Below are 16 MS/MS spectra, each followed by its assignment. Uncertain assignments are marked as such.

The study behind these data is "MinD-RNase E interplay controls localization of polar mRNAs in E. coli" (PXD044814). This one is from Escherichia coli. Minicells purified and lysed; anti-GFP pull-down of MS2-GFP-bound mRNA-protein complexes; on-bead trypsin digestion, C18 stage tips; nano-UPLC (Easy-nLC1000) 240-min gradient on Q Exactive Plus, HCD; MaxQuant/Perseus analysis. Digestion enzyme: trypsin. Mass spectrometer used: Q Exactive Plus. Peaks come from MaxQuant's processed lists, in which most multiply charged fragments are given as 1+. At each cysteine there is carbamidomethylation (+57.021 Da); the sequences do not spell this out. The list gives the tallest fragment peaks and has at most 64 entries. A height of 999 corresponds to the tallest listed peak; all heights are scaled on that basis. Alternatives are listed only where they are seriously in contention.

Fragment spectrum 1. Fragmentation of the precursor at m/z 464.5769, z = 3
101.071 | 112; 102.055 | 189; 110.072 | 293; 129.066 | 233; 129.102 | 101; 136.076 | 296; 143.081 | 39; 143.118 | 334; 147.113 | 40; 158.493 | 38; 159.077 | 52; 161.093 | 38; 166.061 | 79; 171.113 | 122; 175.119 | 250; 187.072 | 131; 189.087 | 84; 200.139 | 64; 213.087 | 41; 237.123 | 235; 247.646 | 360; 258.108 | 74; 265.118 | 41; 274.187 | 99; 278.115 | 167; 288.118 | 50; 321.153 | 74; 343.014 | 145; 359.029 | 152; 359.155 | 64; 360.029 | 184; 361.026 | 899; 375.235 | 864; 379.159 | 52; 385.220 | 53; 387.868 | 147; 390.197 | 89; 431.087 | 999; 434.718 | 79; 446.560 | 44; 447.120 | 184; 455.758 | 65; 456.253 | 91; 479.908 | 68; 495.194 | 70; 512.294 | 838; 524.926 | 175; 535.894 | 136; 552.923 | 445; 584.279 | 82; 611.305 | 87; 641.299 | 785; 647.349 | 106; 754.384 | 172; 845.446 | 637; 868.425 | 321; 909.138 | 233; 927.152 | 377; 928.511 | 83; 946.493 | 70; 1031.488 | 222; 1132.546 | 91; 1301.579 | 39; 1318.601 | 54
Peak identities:
ion	m/z
y1 +R	175.12
y6	647.35
y8 +PT	845.45
y9 +T	946.49
y12^2+ +TSS	611.31
b2 +GL	171.11
a2	143.12
Plausible peptides: {"GLTSSTPTGDATKR": "90%"}

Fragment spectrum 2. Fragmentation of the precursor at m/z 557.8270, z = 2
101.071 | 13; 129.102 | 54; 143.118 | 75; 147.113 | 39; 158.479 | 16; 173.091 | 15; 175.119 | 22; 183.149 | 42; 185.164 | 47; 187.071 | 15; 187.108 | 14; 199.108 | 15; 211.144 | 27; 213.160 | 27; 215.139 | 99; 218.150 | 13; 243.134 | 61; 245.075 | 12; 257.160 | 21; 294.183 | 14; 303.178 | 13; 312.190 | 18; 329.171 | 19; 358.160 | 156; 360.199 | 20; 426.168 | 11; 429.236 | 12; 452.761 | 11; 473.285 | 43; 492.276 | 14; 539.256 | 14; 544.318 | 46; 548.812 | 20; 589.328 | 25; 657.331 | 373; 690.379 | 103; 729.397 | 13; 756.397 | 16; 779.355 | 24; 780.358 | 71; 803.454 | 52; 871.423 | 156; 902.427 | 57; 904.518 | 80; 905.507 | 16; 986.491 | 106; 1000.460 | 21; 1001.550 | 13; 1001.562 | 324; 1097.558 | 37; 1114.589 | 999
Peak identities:
ion	m/z
y1 +K	147.11
y5	589.33
y6 +T	690.38
y7 +L	803.45
y8 +T	904.52
y8^2+	452.76
y9 +P	1001.56
b2 +LP	211.14
b3 +T	312.19
y1-H2O	129.10
y9-H2O^2+	492.28
b3-H2O	294.18
a2	183.15
precursor-H2O^2+	548.81
imm(Q)	101.07
Plausible peptides: {"LPTLTADQKK": "99%"}

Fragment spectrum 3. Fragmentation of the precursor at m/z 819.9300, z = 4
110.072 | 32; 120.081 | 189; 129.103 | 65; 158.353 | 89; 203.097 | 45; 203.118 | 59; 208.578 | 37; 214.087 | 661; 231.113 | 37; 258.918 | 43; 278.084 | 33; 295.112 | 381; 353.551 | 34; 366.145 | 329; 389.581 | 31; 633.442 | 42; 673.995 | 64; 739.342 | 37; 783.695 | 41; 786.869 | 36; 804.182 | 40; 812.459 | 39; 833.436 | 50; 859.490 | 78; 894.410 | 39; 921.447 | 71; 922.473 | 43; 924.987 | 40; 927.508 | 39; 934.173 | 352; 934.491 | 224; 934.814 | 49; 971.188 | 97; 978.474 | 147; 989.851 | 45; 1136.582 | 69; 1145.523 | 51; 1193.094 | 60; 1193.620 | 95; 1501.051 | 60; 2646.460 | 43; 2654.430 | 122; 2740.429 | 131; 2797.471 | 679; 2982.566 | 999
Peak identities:
ion	m/z
y8	859.49
y21^2+	1136.58
y23^3+ +II	833.44
y25 +GV	2654.43
y28^3+ +LGS	971.19
y29 +A	2982.57
b2 +FM[+15.9949]	295.11
b3 +A	366.15
y1-H2O	129.10
b2-CH4SO	231.11
imm(H)	110.07
imm(F)	120.08
Plausible peptides: {"FM[+15.9949]ALGSGVIIDADKGYVVTNNHVVDNATVIK": "60%"}

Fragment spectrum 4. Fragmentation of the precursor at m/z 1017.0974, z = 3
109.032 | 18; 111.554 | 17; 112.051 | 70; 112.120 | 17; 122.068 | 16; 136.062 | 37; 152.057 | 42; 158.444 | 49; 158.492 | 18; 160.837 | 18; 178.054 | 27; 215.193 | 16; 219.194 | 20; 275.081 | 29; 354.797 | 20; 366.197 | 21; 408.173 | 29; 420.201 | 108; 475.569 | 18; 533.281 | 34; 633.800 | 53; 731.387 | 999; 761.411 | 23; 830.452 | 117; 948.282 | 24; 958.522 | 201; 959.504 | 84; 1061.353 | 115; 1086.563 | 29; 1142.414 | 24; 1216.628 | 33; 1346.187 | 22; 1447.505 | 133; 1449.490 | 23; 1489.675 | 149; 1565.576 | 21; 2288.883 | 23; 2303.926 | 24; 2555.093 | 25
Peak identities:
ion	m/z
y3 +MNR	420.20
y4 +I	533.28
y6 +PT	731.39
y6^2+	366.20
y7 +V	830.45
y9 +GA	958.52
y10 +Q	1086.56
y13 +NCE	1489.68
b8	948.28
b9 +I	1061.35
b13	1447.51
internal NC	275.08
Plausible peptides: {"SCGHCDACISGNQINCEQGAVPTIMNR": "90%"}

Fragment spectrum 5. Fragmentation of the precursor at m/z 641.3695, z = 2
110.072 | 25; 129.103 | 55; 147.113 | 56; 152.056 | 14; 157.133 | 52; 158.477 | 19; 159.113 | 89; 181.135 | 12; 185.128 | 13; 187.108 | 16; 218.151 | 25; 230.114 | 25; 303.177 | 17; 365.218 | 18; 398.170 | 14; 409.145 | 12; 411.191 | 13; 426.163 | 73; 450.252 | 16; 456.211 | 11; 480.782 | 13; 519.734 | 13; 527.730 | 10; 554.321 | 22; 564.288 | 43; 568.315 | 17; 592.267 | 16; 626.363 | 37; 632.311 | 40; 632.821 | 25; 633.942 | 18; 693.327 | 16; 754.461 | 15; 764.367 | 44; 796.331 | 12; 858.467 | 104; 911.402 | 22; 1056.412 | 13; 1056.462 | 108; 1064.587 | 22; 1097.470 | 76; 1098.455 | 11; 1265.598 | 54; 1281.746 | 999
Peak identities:
ion	m/z
y1 +K	147.11
y2 +A	218.15
y3 +F	365.22
b6	626.36
b7 +K	754.46
b9 +YF	1064.59
b10^2+ +A	568.32
y1-H2O	129.10
y10-H2O^2+	554.32
b8-H2O^2+	450.25
Plausible peptides: {"RVALADKYFAK": "90%"}

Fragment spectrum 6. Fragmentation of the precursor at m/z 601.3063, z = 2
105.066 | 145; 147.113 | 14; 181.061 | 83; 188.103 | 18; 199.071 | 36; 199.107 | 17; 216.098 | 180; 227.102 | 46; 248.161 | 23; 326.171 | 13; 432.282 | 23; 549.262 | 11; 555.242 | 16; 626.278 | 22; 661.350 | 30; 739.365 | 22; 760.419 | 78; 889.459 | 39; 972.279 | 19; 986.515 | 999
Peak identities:
ion	m/z
y1 +K	147.11
y2 +T	248.16
y4 +AI	432.28
y6 +ND	661.35
y7 +V	760.42
y8 +E	889.46
y9 +P	986.52
b2 +SQ	216.10
b2-NH3	199.07
a2	188.10
internal PE-CO	199.11
internal PE	227.10
internal PEV	326.17
internal PEVND	555.24
internal PEVNDA	626.28
Plausible peptides: {"SQPEVNDAITK": "99%"}

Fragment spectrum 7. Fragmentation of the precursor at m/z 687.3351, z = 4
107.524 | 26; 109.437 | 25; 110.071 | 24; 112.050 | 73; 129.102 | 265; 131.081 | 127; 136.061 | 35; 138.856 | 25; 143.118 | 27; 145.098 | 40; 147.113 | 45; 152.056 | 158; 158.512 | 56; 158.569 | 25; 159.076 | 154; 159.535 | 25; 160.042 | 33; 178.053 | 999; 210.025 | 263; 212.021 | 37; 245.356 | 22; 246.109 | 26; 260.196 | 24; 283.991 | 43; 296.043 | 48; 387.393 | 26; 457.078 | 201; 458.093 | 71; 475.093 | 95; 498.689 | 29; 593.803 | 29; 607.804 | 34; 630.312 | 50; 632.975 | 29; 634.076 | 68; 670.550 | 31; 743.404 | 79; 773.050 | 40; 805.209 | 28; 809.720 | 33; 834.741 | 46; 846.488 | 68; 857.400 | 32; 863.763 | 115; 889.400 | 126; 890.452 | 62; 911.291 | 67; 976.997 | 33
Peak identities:
ion	m/z
y1 +K	147.11
y7	743.40
b2 +TG	159.08
b3 +S	246.11
y1-H2O	129.10
a2	131.08
imm(H)	110.07
Plausible peptides: {"TGSGQNGLHVGIYDTNNQFIHASTSK": "60%"}

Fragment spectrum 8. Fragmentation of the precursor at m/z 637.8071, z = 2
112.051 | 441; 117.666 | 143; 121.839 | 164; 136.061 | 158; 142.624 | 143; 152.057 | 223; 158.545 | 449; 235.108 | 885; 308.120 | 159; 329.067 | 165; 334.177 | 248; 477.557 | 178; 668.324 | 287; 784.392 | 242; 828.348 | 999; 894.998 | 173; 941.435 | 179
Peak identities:
ion	m/z
y7	668.32
y8 +C	828.35
y9 +L	941.44
b2 +YA	235.11
b3 +V	334.18
Plausible peptides: {"YAVLCGGGANHR": "90%"}

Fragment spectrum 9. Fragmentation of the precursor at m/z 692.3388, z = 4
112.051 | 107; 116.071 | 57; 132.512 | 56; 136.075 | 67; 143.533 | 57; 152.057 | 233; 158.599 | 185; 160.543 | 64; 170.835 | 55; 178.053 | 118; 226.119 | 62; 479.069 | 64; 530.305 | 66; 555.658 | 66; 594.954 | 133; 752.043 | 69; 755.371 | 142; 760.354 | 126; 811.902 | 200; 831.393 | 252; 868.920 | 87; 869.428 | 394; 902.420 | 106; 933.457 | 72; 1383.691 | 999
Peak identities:
ion	m/z
y4	530.31
y6 +DD	760.35
y7 +A	831.39
y8 +A	902.42
b13^2+	755.37
b14^2+ +L	811.90
b15^2+ +N	868.92
Plausible peptides: {"SLRVNCPPDQRDALNQAADDLNQR": "90%"}

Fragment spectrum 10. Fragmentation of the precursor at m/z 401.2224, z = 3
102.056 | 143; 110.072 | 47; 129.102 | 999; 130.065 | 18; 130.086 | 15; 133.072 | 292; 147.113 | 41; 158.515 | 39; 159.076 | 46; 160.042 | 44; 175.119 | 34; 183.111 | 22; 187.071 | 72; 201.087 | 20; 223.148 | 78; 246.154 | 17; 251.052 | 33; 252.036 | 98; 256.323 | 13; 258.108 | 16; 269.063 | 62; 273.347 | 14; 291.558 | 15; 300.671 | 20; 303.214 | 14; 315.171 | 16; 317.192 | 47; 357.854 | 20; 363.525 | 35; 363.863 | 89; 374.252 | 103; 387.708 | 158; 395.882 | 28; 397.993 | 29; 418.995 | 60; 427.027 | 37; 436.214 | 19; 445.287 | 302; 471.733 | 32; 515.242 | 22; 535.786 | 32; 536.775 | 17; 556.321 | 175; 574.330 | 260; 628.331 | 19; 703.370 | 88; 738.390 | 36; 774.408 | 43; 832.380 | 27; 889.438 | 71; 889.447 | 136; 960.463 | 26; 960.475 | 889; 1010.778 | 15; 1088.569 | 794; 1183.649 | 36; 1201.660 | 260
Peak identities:
ion	m/z
y1 +K	147.11
y2 +R	303.21
y3 +A	374.25
y4 +A	445.29
y4^2+	223.15
y5 +E	574.33
y6 +E	703.37
y7 +A	774.41
y7^2+	387.71
y8 +D	889.44
y9 +A	960.48
y10 +K	1088.57
y10^3+	363.53
b6	628.33
y1-H2O	129.10
y1-NH3	130.09
y5-H2O	556.32
y8-H2O^2+	436.21
y9-H2O^2+	471.73
y10-H2O^2+	535.79
precursor	1201.66
internal AD-CO	159.08
internal AD	187.07
internal AE	201.09
internal ADA	258.11
imm(E)	102.06
Plausible peptides: {"IKADAEEAARK": "99%"}

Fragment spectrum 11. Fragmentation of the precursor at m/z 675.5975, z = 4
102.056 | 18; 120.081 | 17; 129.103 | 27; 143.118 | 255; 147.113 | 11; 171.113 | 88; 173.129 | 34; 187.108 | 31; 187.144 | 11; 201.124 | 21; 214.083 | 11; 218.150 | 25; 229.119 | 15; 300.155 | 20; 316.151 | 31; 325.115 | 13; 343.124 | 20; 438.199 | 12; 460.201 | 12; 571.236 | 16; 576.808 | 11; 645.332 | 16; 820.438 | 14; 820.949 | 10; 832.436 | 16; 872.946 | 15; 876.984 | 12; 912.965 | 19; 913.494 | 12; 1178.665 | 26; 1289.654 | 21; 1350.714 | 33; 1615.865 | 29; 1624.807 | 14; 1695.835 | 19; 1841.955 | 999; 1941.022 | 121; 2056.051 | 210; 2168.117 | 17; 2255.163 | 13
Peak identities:
ion	m/z
y1 +K	147.11
y2 +A	218.15
y10^2+	576.81
y11 +H	1289.65
y11^2+	645.33
y14 +NIV	1615.87
y15^2+ +E	872.95
y16 +P	1841.96
y17 +V	1941.02
y18 +D	2056.05
b2 +GI	171.11
b3 +E	300.16
y1-H2O	129.10
y2-NH3	201.12
y16-NH3^2+	912.97
a2	143.12
internal LD	229.12
internal SLD	316.15
imm(E)	102.06
imm(F)	120.08
Plausible peptides: {"GIEGSSLDVPENIVHSGKTWFVEAK": "90%"}

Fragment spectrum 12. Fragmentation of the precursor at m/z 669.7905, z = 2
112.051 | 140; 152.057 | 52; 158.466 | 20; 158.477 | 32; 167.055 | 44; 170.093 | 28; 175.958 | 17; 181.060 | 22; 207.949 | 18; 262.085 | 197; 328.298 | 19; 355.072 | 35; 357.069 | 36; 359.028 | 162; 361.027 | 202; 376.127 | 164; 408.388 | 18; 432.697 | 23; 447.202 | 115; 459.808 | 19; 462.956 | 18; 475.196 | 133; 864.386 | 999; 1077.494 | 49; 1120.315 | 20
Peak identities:
ion	m/z
y7	864.39
y7^2+	432.70
y9 +NV	1077.49
b2 +NM[+15.9949]	262.09
b3 +N	376.13
b4 +V	475.20
a4	447.20
Plausible peptides: {"NM[+15.9949]NVPGEDQYR": "90%"}

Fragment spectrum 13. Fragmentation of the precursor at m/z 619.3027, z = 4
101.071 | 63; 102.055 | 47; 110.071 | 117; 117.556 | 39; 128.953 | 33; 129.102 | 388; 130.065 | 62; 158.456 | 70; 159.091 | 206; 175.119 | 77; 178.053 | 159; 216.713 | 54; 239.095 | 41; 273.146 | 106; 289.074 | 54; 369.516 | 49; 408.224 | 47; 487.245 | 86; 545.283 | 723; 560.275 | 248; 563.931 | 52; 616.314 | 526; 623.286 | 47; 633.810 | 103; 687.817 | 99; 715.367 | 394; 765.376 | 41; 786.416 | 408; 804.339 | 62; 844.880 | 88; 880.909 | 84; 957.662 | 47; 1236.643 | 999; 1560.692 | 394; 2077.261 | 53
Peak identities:
ion	m/z
y1 +R	175.12
y4 +PSW	545.28
y4^2+	273.15
y5 +A	616.31
y7 +AV	786.42
y13^2+	765.38
b4	487.25
b6 +EV	715.37
b12^2+	687.82
b13 +W	1560.69
b14^2+ +Q	844.88
imm(Q)	101.07
imm(E)	102.06
imm(W)	159.09
Plausible peptides: {"RLGCEVTEGKDEWQAVAPSWR": "90%"}

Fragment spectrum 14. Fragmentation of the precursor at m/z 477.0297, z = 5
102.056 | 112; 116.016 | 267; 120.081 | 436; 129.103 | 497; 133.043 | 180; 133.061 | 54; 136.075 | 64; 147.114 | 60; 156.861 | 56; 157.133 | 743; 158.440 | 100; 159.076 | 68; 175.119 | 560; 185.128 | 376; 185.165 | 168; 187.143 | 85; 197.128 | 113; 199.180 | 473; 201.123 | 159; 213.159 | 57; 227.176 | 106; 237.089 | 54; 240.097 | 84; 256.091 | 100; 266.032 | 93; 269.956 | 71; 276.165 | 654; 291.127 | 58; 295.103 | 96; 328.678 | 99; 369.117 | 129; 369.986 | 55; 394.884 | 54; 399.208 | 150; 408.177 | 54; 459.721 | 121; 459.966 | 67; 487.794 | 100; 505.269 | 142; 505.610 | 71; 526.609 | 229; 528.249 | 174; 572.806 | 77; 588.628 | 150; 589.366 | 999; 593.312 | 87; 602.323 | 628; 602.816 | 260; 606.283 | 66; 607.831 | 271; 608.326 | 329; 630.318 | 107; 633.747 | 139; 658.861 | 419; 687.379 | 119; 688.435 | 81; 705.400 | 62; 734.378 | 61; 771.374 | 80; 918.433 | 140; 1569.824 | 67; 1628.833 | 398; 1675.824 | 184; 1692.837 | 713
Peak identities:
ion	m/z
y1 +R	175.12
y3 +SH	399.21
y4 +E	528.25
y5^2+ +K	328.68
y6 +D	771.37
y7 +F	918.43
y7^2+	459.72
y9^2+ +LI	572.81
y11^2+ +TK	687.38
y13^3+ +GM[+15.9949]	526.61
y14 +D	1692.84
y15^3+ +A	588.63
b2 +AI	185.13
y14-CH4SO	1628.83
y14-NH3	1675.82
a2	157.13
imm(E)	102.06
imm(F)	120.08
imm(C(cam))	133.04
Plausible peptides: {"AIASDCADGM[+15.9949]TKLIFDKESHR": "99%"}

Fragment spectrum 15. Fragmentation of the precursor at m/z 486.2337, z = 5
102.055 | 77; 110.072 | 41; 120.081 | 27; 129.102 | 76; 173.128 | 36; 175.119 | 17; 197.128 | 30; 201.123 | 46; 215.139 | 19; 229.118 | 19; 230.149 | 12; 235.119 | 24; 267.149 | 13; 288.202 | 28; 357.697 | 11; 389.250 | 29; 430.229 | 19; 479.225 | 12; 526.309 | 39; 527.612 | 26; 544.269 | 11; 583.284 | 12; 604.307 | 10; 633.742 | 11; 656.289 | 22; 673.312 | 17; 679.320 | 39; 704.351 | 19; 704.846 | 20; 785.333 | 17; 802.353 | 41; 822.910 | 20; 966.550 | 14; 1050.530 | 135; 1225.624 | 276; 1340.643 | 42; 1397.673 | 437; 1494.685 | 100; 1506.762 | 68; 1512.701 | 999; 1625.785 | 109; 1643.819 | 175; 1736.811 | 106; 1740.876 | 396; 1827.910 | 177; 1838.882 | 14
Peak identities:
ion	m/z
y1 +R	175.12
y3 +LT	389.25
y4 +H	526.31
y6^2+ +TS	357.70
y10	1225.62
y11 +D	1340.64
y12 +G	1397.67
y13 +D	1512.70
y14 +I	1625.79
b2 +TK	230.15
b4 +EA	430.23
b5 +N	544.27
b6 +E	673.31
b7 +E	802.35
y10-H2O^2+	604.31
y13-H2O	1494.69
y15-H2O	1736.81
b6-NH3	656.29
b7-NH3	785.33
internal LT-H2O	197.13
internal ID-CO	201.12
internal LT	215.14
internal ID	229.12
imm(E)	102.06
imm(H)	110.07
Plausible peptides: {"TKEANEEIDGDERPETSHLTR": "98%"}

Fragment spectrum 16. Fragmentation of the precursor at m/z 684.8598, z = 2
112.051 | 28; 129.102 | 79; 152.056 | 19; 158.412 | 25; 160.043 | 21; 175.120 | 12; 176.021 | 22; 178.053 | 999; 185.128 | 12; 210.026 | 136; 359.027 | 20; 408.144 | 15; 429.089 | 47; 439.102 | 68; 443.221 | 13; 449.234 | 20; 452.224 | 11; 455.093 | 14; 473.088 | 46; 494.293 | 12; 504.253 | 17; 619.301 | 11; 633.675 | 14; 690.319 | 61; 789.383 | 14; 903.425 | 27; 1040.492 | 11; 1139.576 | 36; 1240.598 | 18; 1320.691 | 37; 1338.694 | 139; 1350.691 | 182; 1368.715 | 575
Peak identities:
ion	m/z
y4	449.23
y8	1040.49
y9 +V	1139.58
y10 +T	1240.60
y1-H2O	129.10
b6-H2O	789.38
precursor	1368.72
Plausible peptides: {"KTVEWYLSNTK": "90%"}